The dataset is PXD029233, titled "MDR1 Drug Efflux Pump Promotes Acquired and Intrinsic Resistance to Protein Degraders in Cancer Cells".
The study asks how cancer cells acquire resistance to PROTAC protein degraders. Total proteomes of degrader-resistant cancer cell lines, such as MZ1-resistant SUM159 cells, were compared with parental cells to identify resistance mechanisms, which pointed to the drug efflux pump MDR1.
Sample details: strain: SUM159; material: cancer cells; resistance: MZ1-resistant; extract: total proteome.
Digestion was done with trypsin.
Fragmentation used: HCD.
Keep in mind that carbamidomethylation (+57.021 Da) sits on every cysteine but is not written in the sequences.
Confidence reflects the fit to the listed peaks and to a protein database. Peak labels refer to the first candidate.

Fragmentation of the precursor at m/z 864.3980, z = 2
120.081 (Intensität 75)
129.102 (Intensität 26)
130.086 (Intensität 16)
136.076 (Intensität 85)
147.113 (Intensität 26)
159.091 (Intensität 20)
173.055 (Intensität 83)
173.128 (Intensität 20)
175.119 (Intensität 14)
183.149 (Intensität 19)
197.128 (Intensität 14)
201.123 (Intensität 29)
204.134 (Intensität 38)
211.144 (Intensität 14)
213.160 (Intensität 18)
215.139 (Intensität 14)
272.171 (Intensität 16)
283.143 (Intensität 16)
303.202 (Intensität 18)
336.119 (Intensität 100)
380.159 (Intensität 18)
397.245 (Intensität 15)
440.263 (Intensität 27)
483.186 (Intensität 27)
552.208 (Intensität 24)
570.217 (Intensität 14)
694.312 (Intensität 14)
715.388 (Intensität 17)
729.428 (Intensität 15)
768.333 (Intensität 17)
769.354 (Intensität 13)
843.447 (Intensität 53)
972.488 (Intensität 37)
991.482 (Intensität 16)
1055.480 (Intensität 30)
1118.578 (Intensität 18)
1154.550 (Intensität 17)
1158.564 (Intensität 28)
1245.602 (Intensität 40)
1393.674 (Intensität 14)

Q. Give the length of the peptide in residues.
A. Residues: 14.

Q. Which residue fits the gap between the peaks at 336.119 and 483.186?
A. The gap equals 147.067 and corresponds to phenylalanine (F), which has a residue mass of 147.068.

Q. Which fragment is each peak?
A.
- Imm-F, 120.081
- y1-18, 129.102
- y1-17, 130.086
- Imm-Y, 136.076
- y1, 147.113
- Imm-W, 159.091
- b1, 173.055
- y2, 204.134
- y3, 303.202
- b2, 336.119
- y4, 440.263
- b3, 483.186
- b4-18, 552.208
- b4, 570.217
- y6, 715.388
- y8, 843.447
- y9, 972.488
- y10, 1158.564
- y11, 1245.602

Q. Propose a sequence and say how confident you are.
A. (+43.01)-EYFSWEGAFQHVGK (strong)

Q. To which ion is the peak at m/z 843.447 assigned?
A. The signal at m/z 843.447 is annotated y8: the last 8 residues (GAFQHVGK), charge 1+.

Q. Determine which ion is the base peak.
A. m/z 336.119 is identified as b2, representing the first 2 residues (EY), charge 1+.

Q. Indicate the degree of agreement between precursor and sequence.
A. Theory gives m/z 864.3943; the error is then +4.3 ppm.